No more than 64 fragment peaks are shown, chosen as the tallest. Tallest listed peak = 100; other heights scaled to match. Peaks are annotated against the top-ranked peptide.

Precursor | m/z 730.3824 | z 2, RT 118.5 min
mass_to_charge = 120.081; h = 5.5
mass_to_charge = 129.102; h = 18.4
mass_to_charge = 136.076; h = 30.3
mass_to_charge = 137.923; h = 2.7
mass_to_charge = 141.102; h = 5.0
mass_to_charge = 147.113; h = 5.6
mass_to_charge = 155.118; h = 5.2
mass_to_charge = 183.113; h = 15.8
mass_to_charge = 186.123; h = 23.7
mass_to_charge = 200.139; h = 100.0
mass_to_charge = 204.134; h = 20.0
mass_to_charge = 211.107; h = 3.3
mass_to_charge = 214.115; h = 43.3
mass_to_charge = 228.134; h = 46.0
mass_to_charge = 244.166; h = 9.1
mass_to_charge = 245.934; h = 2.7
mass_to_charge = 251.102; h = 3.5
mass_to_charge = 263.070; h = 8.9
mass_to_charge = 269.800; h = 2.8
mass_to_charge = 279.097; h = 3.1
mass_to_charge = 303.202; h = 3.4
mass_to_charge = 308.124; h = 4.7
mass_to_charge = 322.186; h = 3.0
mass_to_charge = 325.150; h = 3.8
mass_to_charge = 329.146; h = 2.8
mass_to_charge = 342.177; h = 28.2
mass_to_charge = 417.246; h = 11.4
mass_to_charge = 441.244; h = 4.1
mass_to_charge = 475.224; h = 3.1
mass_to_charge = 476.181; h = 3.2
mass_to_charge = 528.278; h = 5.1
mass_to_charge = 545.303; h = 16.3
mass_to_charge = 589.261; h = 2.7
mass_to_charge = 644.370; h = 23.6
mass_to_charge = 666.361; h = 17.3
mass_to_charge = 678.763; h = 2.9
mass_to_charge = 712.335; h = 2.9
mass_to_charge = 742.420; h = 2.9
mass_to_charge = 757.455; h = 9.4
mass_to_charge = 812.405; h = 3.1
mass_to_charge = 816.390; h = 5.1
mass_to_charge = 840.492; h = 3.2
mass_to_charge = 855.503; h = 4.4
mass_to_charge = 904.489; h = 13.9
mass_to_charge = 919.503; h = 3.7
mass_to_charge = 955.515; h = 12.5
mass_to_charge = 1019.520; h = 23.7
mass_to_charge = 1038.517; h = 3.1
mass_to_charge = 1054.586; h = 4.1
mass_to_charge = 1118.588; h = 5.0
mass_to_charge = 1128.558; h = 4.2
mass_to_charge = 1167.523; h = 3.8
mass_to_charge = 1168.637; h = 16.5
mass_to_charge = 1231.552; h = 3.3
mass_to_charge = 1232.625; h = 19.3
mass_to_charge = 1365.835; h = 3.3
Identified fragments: 147.113 (y1), 204.134 (y2), 303.202 (y3), 417.246 (y4), 545.303 (y5), 644.370 (y6), 757.455 (y7), 904.489 (y8), 1019.520 (y9), 1118.588 (y10), 1232.625 (y11), 228.134 (b2), 342.177 (b3), 441.244 (b4), 816.390 (b7), 129.102 (y1-H2O), 186.123 (y2-H2O), 528.278 (y5-NH3), 840.492 (y8-CH4SO), 955.515 (y9-CH4SO), 1054.586 (y10-CH4SO), 1168.637 (y11-CH4SO), 211.107 (b2-NH3), 325.150 (b3-NH3), 200.139 (a2), 263.070 (internal DM[Oxidation]), 329.146 (internal NVD), 475.224 (internal VDM[Oxidation]I), 476.181 (internal NVDM[Oxidation])
Assignment: NINVDM[Oxidation]IVQNVGK [0.99]
PTMs: oxidation on M6 | Calculated monoisotopic mass: 1458.7501 Da | Precursor mass error: +0.1 ppm | Backbone bonds with an ion: 11 of 12 | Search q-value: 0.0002 | Measured neutral mass: 1458.750 Da | Order not shown by the fragments: N1-I2

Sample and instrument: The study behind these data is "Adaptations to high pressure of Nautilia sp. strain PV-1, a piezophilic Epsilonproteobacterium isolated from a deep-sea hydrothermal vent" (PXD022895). organism=Nautilia sp. PV-1. The study examines how hydrostatic pressure affects protein expression in a piezophilic, thermophilic, chemolithoautotrophic deep-sea vent bacterium. Cells were grown in a high-pressure continuous culture at high pressure (20 MPa) and low pressure, and in low-pressure batch culture, and compared by label-free spectral-counting proteomics with two biological and two technical replicates. Experimental condition: strain: PV-1; material: cells; genome: NZ_CP026530. The proteins were cleaved with trypsin. The instrument used was Q Exactive HF.